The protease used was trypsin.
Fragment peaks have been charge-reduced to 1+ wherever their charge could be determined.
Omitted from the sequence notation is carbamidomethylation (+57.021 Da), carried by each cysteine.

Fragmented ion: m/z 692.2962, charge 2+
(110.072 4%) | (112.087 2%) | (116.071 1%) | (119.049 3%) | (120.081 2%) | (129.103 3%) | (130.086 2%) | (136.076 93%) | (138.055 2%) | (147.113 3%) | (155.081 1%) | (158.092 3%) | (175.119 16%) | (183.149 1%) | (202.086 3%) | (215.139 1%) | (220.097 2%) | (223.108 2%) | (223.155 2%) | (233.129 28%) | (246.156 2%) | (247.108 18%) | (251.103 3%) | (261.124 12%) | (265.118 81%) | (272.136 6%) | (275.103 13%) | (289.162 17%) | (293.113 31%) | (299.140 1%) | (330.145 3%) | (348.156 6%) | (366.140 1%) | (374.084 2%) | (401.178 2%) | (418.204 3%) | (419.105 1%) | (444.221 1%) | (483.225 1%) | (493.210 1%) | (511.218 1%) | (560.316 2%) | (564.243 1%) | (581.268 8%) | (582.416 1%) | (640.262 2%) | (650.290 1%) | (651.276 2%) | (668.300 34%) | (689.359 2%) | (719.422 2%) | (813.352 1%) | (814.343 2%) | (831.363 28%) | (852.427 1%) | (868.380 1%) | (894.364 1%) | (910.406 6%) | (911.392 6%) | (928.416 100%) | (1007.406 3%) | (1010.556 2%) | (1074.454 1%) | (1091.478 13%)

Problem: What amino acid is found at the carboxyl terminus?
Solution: It is arginine (R).

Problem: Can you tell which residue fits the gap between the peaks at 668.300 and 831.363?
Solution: The step is 163.063; tyrosine (Y) has residue mass 163.063 and matches it.

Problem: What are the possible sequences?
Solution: EYYPYSYENR [0.99]

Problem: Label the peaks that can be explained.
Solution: y7 928.42, Y immonium 136.08, a2 265.12, y5 668.30, b2 293.11, y6 831.36, int(YP-CO) 233.13, y2 289.16, y1 175.12, b2-H2O 275.10, y8 1091.48, int(YP) 261.12, y4 581.27, y7-H2O 910.41, y7-NH3 911.39, int(PYS) 348.16, y2-NH3 272.14, y3 418.20, int(YS) 251.10, y1-NH3 158.09, int(PYS-H2O) 330.15, int(PYSYE) 640.26, y5-NH3 651.28, int(YS-CO) 223.11, R-NH3 immonium 112.09, y6-NH3 814.34, y3-NH3 401.18, y6-H2O 813.35, int(YPYS) 511.22, y8-NH3 1074.45, y5-H2O 650.29, y4-NH3 564.24

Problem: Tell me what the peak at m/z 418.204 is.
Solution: m/z 418.204 is labelled y3, which refers to the last 3 residues (ENR), charge 1+.

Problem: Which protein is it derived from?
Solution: SFRICE_011456 (SFRICE_011456, A0A2H1V4D7, Spodoptera frugiperda), residues 223 to 232 (shared; other genes: 1).